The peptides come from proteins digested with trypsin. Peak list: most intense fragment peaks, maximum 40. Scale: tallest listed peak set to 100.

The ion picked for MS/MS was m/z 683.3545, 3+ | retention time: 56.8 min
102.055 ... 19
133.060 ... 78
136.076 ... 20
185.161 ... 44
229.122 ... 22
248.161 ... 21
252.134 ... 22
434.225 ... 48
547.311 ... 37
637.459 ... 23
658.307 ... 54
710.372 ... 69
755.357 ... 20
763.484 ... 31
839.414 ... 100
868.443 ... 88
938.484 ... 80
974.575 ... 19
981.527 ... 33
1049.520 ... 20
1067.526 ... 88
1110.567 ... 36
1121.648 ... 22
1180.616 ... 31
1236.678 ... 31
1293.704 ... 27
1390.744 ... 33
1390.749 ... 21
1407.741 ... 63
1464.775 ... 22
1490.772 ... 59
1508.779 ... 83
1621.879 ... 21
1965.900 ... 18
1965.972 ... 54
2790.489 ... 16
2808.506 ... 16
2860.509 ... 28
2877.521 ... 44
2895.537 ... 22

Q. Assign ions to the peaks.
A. 248.161: y2 +TK, 434.225: y4 +GE, 547.311: y5 +L, 710.372: y6 +Y, 839.414: y7 +E, 938.484: y8 +V, 1067.526: y9 +E, 1180.616: y10 +I, 1293.704: y11 +L, 1390.744: y12 +P, 658.307: b7, 755.357: b8 +P, 868.443: b9 +L, 981.527: b10 +I, 1110.567: b11 +E, 1049.520: y9-H2O, 102.055: imm E, 136.076: imm Y

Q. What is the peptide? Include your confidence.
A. VIDSN(+0.98)GAPLIEVEYLGETK
Certainty: fairly confident, 90%

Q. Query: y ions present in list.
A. y2, y4, y5, y6, y7, y8, y9, y10, y11 and y12.